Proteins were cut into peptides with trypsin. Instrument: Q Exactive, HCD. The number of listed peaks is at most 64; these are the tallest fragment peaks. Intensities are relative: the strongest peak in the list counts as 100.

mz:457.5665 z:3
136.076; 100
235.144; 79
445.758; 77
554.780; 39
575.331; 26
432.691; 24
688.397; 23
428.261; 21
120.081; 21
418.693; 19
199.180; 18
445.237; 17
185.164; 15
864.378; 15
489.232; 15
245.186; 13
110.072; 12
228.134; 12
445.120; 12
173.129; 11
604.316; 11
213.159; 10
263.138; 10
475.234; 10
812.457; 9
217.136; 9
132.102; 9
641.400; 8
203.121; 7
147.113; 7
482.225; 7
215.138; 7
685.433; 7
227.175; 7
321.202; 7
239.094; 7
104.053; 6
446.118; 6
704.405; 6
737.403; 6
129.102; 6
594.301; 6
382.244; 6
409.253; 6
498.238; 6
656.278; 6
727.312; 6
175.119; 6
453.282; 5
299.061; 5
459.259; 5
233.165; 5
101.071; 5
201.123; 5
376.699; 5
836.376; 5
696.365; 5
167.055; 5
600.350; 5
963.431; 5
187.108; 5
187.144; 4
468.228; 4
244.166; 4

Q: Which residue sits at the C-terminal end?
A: Leucine or isoleucine, symbol L/I.

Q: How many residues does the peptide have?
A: Residues: 12.

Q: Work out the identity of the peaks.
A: 132.102 y1 +L | 245.186 y2 +L | 382.244 y3 +H | 453.282 y4 +A | 600.350 y5 +F | 737.403 y6 +H | 554.780 y10^2+ | 604.316 y11^2+ +V | 263.138 b2 +YV | 227.175 y2-H2O | 235.144 a2 | 101.071 immonium Q | 110.072 immonium H | 120.081 immonium F | 136.076 immonium Y

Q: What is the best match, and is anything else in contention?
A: YVGGQEHFAHLL
Match probability: 0.99
Alternative assignments: nothing close

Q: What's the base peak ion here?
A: Peak at m/z 136.076, assigned immonium Y: the immonium ion of tyrosine.

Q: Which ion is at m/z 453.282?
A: m/z 453.282 is assigned as y4, that is, the last 4 residues (AHLL), charge 1+.

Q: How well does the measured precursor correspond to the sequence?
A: The calculated value is m/z 457.5666, and the resulting error is -0.2 ppm.

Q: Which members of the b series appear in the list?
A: b2.